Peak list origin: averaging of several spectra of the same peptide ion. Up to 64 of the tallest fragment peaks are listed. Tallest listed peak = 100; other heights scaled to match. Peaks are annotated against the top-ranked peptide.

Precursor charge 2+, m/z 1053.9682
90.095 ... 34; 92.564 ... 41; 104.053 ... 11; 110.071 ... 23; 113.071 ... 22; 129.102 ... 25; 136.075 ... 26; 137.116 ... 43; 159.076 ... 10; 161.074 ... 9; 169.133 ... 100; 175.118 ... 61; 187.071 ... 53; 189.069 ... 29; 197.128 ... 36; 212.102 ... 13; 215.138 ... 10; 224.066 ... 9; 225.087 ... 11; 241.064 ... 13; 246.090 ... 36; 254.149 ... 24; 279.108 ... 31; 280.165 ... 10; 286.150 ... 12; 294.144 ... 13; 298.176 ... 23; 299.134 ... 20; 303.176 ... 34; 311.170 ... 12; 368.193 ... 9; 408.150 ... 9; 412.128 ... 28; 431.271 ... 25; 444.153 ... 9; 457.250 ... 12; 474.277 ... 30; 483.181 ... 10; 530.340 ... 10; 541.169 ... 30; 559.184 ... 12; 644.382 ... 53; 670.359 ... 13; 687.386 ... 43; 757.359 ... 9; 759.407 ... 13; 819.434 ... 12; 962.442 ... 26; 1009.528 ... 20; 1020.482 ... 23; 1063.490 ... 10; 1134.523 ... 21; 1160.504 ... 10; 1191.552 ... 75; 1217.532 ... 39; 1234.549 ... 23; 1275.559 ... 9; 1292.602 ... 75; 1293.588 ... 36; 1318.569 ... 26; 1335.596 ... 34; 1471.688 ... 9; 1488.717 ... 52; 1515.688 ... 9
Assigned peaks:
immonium M: 104.053
a2: 161.074
y1: 175.118
b2: 189.069
b3: 246.090
y2-17: 286.150
SNP internal: 299.134
y2: 303.176
NPV internal: 311.170
y3: 431.271
b5-18: 444.153
y4: 530.340
b6-17: 559.184
y5: 644.382
y13-18(2+): 757.359
y6: 759.407
y8: 1020.482
y9: 1134.523
y10: 1191.552
y11-17: 1318.569
y11: 1335.596
Peptide candidates:
#1 GMGESNPVT[+43.0058]GNTC[+57.0215]DNVKQR, almost certain
Modifications: carbamylation on T9 and carbamidomethylation on C13; Monoisotopic mass: 2105.9219 Da; Matched intensity: 33%; Organism: Escherichia coli

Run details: Species: Escherichia coli. Acquired with HCD fragmentation.